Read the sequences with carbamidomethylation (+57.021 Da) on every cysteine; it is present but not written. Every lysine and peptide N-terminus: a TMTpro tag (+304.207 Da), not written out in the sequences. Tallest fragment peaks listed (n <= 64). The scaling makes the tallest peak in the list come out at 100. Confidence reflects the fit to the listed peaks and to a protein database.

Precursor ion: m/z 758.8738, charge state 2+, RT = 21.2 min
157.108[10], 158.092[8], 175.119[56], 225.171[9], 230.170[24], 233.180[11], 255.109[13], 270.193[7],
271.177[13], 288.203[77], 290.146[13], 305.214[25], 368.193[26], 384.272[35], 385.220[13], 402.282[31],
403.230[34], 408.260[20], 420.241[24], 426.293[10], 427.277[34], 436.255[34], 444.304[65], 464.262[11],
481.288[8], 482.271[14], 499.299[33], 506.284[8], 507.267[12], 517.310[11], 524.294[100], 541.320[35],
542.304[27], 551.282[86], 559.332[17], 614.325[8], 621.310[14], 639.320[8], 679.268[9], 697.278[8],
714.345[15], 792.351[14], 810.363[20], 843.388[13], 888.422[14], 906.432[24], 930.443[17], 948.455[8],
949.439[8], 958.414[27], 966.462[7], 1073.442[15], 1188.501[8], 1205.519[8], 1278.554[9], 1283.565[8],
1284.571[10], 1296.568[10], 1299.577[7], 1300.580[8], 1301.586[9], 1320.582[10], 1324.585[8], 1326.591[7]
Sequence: MDYEDDRLR (confidence 99%)
Mods: only the fixed ones
Chemical formula: C57[13C]7H102N16[15N]2O22S
Precursor mass error: +1.2 ppm
Bonds covered: 8 of 8
Precursor neutral mass: 1515.733 Da
Peak labels:
mz,ion
551.282,b2
288.203,y2
444.304,y3
175.119,y1
541.320,y4-H2O
427.277,y3-NH3
436.255,b1
958.414,b5
542.304,y4-NH3
305.214,intact tag
408.260,a1
559.332,y4
1073.442,b6
714.345,b3
385.220,int. DRL
843.388,b4
271.177,y2-NH3
426.293,y3-H2O
157.108,y1-H2O
948.455,y7-H2O
158.092,y1-NH3
949.439,y7-NH3
270.193,y2-H2O
966.462,y7

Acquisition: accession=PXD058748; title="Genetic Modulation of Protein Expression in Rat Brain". In terms of species, the sample is from Rattus norvegicus. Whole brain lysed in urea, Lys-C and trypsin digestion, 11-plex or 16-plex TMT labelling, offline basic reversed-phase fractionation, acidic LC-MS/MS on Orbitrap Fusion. Experimental condition: material: whole brain. Proteolytic enzyme: trypsin. Acquisition: HCD on Orbitrap Fusion.